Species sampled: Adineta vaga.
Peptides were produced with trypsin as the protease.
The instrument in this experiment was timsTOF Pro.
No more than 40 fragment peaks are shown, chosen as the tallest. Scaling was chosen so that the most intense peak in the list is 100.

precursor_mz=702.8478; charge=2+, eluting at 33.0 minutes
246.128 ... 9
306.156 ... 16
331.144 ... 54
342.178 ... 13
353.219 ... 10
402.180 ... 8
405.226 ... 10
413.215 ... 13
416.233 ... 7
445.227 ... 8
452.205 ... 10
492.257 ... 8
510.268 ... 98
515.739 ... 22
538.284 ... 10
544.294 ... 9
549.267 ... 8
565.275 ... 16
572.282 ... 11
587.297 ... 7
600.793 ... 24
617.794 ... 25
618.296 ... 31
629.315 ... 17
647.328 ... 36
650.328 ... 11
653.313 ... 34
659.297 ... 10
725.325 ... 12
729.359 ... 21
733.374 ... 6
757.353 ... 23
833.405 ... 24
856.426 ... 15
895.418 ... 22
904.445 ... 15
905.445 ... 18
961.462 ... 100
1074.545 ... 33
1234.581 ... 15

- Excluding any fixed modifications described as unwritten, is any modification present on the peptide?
  Yes. To report: carbamidomethylation on C3.

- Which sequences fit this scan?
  {"VAC(cam)IGAWHPAHVS": 0.99}

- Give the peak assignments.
  306.156 internal HPA, 331.144 b3, 342.178 y3, 402.180 internal AC(cam)IG, 405.226 internal PAHV, 413.215 y4, 452.205 internal GAWH, 492.257 y5-H2O, 510.268 y5, 544.294 a6, 572.282 b6, 600.793 b11++, 617.794 y11++, 618.296 y11++ isotope, 629.315 y6-H2O, 647.328 y6, 650.328 b12++, 653.313 y12++, 833.405 y7, 895.418 b8, 904.445 y8, 961.462 y9, 1074.545 y10, 1234.581 y11

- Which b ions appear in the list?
  b3, b6, b8, b11 and b12.

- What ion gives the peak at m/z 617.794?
  At m/z 617.794: y11++, corresponding to the last 11 residues (CIGAWHPAHVS), charge 2+.

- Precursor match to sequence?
  Using the theoretical m/z of 702.8457, one obtains an error of +3.0 ppm.

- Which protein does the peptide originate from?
  60S ribosomal protein L3 (EDS130_LOCUS23301, A0A814HP97, Adineta ricciae), residues 251 to 263; number of other genes with the same peptide: 9.